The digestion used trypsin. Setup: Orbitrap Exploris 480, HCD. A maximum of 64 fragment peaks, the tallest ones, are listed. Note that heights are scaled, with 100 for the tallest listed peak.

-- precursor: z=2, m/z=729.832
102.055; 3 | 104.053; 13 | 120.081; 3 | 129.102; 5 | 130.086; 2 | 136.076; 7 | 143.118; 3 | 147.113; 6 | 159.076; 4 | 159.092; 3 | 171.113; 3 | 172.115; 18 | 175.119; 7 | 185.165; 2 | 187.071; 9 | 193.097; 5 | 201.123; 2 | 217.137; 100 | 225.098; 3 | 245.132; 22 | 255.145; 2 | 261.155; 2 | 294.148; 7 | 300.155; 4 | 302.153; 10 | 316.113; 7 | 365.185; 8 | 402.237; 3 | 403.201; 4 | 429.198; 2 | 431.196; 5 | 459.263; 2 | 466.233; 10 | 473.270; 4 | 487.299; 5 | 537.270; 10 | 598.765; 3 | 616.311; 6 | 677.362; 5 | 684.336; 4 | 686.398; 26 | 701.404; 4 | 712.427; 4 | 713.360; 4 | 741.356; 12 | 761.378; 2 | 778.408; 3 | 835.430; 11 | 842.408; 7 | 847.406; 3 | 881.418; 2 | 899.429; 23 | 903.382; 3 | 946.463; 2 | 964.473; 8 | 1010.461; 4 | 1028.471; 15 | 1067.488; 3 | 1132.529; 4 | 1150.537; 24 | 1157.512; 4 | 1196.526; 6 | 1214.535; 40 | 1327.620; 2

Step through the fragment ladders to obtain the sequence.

The 2+ precursor ion, m/z 729.832, has neutral mass 1457.649 Da.

The y series goes from the C-terminus, and its starting value is water plus a proton (19.018):
y1 147.113: +128.095 = K
y2 294.148: +147.035 = M(+15.99)
y3 365.185: +71.037 = A
y4 466.233: +101.048 = T
y5 537.270: +71.037 = A
y6 684.336: +147.066 = F
y7 741.356: +57.020 = G
y8 842.408: +101.052 = T
y9 899.429: +57.021 = G
y10 1028.471: +129.042 = E
y11 1157.512: +129.041 = E
y12 1214.535: +57.023 = G
y13 1327.620: +113.085 = L/I
Difference between MH+ and the last y ion: 131.04 = M

b series, read from the N-terminus, beginning at a proton (1.007):
b2 245.132: +244.125 = a gap that may be F + P, or L/I + M (this step gives no order)
b3 302.153: +57.021 = G
b4 431.196: +129.043 = E

The assignment is MIGEEGTGFATAM[Oxidation]K, and calculation gives its mass as 1457.653 Da. Note that the steps do not separate L from I.

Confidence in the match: confident
Fragment matches:
102.06 immonium E
104.05 immonium M
120.08 immonium F
129.10 y(1)-H2O
130.09 y(1)-NH3
143.12 IG-CO internal
147.11 y(1)
159.08 GT internal
171.11 IG internal
187.07 GE internal
217.14 a(2)
245.13 b(2)
294.15 y(2)
300.16 IGE internal
302.15 b(3)
316.11 GEE internal
365.19 y(3)
402.24 y(4)-CH4SO
403.20 a(4)
429.20 IGEE internal
431.20 b(4)
466.23 y(4)
473.27 y(5)-CH4SO
537.27 y(5)
598.77 y(12)-H2O^2
677.36 y(7)-CH4SO
684.34 y(6)
741.36 y(7)
778.41 y(8)-CH4SO
835.43 y(9)-CH4SO
842.41 y(8)
881.42 y(9)-H2O
899.43 y(9)
964.47 y(10)-CH4SO
1010.46 y(10)-H2O
1028.47 y(10)
1150.54 y(12)-CH4SO
1157.51 y(11)
1196.53 y(12)-H2O
1214.54 y(12)
1327.62 y(13)